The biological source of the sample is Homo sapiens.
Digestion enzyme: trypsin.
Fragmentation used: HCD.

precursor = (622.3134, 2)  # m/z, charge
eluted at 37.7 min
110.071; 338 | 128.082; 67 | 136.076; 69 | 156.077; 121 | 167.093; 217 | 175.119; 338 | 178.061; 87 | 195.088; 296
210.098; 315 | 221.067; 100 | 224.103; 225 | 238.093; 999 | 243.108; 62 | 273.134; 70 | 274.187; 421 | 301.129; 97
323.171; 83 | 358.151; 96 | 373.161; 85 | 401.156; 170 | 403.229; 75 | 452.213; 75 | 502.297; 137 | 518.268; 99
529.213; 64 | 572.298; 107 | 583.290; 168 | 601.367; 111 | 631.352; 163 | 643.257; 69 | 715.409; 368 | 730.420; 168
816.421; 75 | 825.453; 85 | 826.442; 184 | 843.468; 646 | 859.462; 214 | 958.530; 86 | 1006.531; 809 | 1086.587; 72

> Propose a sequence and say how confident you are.
(carb)-GHYQNVVEVR
Estimated confidence: very strong

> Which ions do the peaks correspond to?
H immonium = 110.071; Y immonium = 136.076; y1 = 175.119; a2 = 210.098; b2 = 238.093; int QN = 243.108; int HY-CO = 273.134; y2 = 274.187; int HY = 301.129; a3 = 373.161; b3 = 401.156; y3 = 403.229; y4 = 502.297; b4 = 529.213; y9^2 = 572.298; y5 = 601.367; b5 = 643.257; y6 = 715.409; y7-H2O = 825.453; y7-NH3 = 826.442; y7 = 843.468; y8 = 1006.531

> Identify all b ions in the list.
b2, b3, b4 and b5.

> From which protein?
Semenogelin-1 (SEMG1, P04279), residues 218 to 227.

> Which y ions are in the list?
y1, y2, y3, y4, y5, y6, y7, y8 and y9.

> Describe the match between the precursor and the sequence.
Computed m/z 622.3125, giving +1.4 ppm error.